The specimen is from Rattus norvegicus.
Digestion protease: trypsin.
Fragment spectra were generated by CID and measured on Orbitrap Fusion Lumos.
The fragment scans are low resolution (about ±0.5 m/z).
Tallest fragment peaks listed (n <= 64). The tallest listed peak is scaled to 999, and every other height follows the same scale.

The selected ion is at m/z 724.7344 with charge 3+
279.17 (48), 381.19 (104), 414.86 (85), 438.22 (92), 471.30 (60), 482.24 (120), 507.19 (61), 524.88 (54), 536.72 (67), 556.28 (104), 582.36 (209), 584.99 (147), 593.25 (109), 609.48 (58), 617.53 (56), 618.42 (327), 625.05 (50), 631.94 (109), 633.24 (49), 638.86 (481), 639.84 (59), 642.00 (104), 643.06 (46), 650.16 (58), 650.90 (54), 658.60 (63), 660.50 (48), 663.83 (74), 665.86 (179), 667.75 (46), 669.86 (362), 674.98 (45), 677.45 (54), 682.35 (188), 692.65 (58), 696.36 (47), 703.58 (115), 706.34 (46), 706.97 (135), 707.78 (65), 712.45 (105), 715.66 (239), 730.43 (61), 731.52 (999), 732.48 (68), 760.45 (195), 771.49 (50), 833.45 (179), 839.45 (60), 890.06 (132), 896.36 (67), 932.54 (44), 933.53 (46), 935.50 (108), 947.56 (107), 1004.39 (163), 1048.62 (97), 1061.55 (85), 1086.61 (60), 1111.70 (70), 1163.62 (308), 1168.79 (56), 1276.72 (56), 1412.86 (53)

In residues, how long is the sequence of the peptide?
A total of 19 residues.

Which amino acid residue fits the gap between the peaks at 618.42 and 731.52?
The distance between the peaks is 113.10, which fits the residue mass of leucine or isoleucine (L/I), 113.08.

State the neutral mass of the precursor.
(m/z − 1.00728) × 3 = 2171.181 Da.

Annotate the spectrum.
279.17 y2 +LF | 507.19 y4 +ID | 760.45 y7 +PGV | 1061.55 y10 +GPF | 471.30 b3 +[TMT6plex]-GAL | 618.42 b4 +F | 731.52 b5 +L | 414.86 b6^2 +P | 1111.70 b9 +PGE | 556.28 b9^2 | 1168.79 b10 +G | 584.99 b10^2 | 1412.86 b12 +PF | 706.97 b12^2 | 833.45 b15^2 +PGV | 890.06 b16^2 +I | 947.56 b17^2 +D | 703.58 a5 | 1004.39 b18^2 or y9 | 732.48 b5 isotope

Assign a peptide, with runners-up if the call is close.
{"[TMT6plex]-GALFLPPGEGPFPGVIDLF": "confident"}

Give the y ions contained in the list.
y2, y4, y7 and y10.

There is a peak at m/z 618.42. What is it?
The identity of the m/z 618.42 peak is b4: the first 4 residues (GALF), charge 1+.